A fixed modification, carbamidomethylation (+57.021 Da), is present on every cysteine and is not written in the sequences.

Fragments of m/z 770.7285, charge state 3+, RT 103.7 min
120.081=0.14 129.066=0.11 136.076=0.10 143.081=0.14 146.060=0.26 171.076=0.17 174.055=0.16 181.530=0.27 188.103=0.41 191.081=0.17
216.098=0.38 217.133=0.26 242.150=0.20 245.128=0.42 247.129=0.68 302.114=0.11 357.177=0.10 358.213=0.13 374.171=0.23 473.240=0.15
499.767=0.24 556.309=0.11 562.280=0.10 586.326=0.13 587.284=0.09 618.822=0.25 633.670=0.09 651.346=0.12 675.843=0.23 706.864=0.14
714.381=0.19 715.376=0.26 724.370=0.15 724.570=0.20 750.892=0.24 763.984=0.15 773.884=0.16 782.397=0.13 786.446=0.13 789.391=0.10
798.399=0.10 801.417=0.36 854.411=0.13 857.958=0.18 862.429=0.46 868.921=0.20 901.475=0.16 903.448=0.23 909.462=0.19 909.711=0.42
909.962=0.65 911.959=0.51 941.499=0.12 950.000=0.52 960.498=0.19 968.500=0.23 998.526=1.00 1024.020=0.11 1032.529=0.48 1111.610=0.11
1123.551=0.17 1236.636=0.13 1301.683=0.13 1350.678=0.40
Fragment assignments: 120.081 imm(F); 136.076 imm(Y); 247.129 y2; 357.177 y3-H2O; 374.171 internal PFE; 473.240 internal PFEV; 562.280 b10^2; 586.326 internal PFEVL; 618.822 b11^2; 675.843 b12^2; 714.381 internal PFEVLQ; 724.370 b13^2; 789.391 b14-NH3^2; 903.448 b16-NH3^2; 911.959 b16^2; 960.498 y8; 968.500 b17^2; 1024.020 b18-NH3^2; 1032.529 b18^2; 1123.551 b10; 1236.636 b11; 1301.683 y11; 1350.678 b12
Hits:
1) LTRPGSSYFNLNPFEVLQID, 90%
Mods: none
Formula: C106H160N26O32
Precursor error: -2.4 ppm
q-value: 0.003
From protein: DnaJ homolog subfamily C member 8 (DNAJC8, O75937)
Protein positions: 46-65
Taxon: Homo sapiens

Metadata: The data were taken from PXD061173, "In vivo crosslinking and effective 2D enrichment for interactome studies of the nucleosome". Taxonomy: Homo sapiens. Sample conditions: strain: K562; material: whole cells; treatment: in vivo crosslinking with DSBSO; dose: 2 mM DSBSO; extract: DBCO bead affinity enrichment of crosslinked peptides, size exclusion fractionation; fraction: SEC fraction 9. Enzymatic digestion was performed using trypsin. Mass spectrometer Orbitrap Eclipse, fragmentation HCD.